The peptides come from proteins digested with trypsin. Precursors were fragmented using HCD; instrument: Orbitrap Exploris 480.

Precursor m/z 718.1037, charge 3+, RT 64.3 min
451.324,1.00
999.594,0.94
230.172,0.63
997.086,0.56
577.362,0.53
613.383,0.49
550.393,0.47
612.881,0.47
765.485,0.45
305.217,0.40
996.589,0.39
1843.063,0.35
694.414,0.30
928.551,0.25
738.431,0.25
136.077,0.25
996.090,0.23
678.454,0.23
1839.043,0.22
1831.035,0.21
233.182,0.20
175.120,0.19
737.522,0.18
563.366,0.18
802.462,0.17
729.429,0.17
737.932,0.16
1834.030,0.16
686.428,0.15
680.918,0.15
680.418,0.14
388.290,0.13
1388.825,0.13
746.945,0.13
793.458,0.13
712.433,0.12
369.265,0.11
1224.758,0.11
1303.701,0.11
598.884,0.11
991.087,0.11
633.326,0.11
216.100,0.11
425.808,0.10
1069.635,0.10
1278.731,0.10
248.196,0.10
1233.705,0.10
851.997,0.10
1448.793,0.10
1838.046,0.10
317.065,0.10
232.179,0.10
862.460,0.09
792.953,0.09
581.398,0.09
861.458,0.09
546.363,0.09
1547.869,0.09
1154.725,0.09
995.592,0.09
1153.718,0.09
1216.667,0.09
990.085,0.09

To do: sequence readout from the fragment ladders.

In neutral form, the 3+ precursor at m/z 718.1037 has a mass of 2151.289 Da.

y ladder as read from the C-terminus, with water plus a proton (19.018) as the base:
y1 451.324: +432.306 = K(+304.21)
y2 550.393: +99.069 = V
y3 678.454: +128.061 = Q
y4 765.485: +87.031 = S
y5 928.551: +163.066 = Y
y6 999.594: +71.043 = A
Delta (MH+ - last y): 1152.70 = an unresolved gap

b series from the N-terminal end, starting value H+ (1.007):
b1 737.522: +736.515 = K(+304.21) with the terminal +304.21
b ion 1153.718: +416.196 = an unresolved gap
b ion 1224.758: +71.040 = A

Putting the steps together: [TMTpro]-K[TMTpro]<416.196>AYSQVK[TMTpro]. This is not a full sequence.

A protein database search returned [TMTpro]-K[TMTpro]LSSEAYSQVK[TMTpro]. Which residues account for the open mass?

416.196: LSSE, 416.191 by calculation
Whole peptide: calculated 2151.272 Da, measured 2151.289.

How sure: 0.99
Explained peaks: 451.324 [y1] | 550.393 [y2] | 678.454 [y3] | 765.485 [y4] | 928.551 [y5] | 999.594 [y6] | 737.522 [b1] | 369.265 [b1++] | 425.808 [b2++] | 1153.718 [b5] | 577.362 [b5++] | 1224.758 [b6] | 612.881 [b6++] | 694.414 [b7++] | 737.932 [b8++] | 792.953 [b9-H2O++] | 712.433 [p-NH3+++] | 216.100 [internal-SQ] | 136.077 [imm. Y] | 305.217 [cleaved tag] | 613.383 [b6++ isotope] | 738.431 [b8++ isotope] | 793.458 [b9-H2O++ isotope] | 1154.725 [b5 isotope]